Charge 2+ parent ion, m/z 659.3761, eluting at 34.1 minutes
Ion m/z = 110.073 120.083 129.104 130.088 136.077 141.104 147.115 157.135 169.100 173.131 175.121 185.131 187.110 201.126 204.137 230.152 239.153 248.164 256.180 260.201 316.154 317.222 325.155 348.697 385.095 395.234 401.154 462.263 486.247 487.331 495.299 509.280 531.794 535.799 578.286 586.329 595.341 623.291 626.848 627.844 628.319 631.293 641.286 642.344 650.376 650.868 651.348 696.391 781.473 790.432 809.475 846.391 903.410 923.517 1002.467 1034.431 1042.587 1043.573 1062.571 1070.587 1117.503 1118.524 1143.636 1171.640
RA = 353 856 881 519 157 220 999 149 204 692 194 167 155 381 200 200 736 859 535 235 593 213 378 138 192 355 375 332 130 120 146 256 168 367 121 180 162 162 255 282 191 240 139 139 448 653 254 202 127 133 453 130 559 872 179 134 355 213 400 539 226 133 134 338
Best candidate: VRPNQTLNFTK (confidence 99%)
Modified residues: none
Molecular formula: C58H96N18O17
Intensity explained: 57%
Bonds covered: 7 of 10
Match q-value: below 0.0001
Measured neutral mass: 1316.738 Da
What each peak is: [(147.115, "y1"), (129.104, "y1-H2O"), (923.517, "b8"), (248.164, "y2"), (120.083, "immonium F"), (239.153, "b2-NH3"), (650.868, "precursor-NH3++"), (1070.587, "b9"), (256.180, "b2"), (130.088, "y1-NH3"), (809.475, "b7"), (650.376, "precursor-H2O++"), (1062.571, "y9"), (535.799, "b9++"), (1042.587, "a9"), (395.234, "y3"), (1171.640, "b10"), (462.263, "b8++"), (509.280, "y4"), (696.391, "b6"), (230.152, "y2-H2O"), (586.329, "b10++"), (531.794, "y9++"), (595.341, "b5"), (348.697, "b6++"), (1143.636, "a10")]

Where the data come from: Proteins were digested with trypsin. The measurements used Q Exactive HF-X as the mass spectrometer and HCD for fragmentation.